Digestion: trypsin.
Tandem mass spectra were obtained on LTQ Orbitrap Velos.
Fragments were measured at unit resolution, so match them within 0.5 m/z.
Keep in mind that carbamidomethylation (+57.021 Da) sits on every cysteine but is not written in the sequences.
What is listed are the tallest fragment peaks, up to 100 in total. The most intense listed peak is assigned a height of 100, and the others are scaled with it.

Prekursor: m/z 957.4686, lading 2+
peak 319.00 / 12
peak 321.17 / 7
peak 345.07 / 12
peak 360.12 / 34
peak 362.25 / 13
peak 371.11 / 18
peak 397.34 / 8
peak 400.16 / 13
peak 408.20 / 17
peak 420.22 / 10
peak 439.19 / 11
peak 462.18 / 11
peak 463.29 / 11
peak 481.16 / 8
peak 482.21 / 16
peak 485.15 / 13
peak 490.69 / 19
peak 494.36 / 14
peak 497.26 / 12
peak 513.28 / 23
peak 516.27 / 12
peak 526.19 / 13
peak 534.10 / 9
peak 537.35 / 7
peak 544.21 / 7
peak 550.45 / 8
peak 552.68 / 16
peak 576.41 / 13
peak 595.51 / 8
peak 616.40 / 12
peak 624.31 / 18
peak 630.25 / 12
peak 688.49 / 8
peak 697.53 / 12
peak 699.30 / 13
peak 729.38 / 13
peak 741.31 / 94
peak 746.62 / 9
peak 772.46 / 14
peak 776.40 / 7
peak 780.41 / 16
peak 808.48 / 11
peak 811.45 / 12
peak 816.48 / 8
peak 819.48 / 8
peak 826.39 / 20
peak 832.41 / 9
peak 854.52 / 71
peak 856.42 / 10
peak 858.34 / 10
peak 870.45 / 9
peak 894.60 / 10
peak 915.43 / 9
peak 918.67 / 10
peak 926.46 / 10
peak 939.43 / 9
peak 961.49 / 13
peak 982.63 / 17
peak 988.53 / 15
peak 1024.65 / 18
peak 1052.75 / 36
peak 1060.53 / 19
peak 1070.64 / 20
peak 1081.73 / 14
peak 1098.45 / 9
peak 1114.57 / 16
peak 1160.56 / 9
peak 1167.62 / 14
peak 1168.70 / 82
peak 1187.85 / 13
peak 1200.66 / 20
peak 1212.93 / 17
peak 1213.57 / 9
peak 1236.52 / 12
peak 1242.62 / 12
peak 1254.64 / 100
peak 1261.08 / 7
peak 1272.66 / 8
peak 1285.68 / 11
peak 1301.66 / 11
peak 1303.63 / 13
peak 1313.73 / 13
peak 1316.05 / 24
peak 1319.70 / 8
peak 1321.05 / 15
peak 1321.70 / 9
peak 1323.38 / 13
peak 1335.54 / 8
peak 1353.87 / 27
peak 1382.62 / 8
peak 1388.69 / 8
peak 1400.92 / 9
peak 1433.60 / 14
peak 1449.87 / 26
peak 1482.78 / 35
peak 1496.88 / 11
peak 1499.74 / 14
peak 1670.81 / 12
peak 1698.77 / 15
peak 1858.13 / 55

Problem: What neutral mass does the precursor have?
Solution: Take the m/z, subtract 1.00728, multiply what remains by 2, and you get 1912.923 Da.

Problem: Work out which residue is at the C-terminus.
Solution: The residue is lysine (K).

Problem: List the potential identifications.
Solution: DSSAAEVSDVVIFLCSSK, probability 0.99

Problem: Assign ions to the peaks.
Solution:
1254.64,y(11)
741.31,y(6)
854.52,y(7)
1052.75,y(9)
1482.78,y(13)
1353.87,y(12)
1060.53,b(11)
1167.62,y(10)
729.38,b(8)-H2O
961.49,b(10)
481.16,y(4)
544.21,b(6)-NH3
321.17,y(3)

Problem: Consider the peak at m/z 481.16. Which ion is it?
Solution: That's y(4) at m/z 481.16, in other words the last 4 residues (CSSK), charge 1+.

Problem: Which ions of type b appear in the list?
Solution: b10 and b11.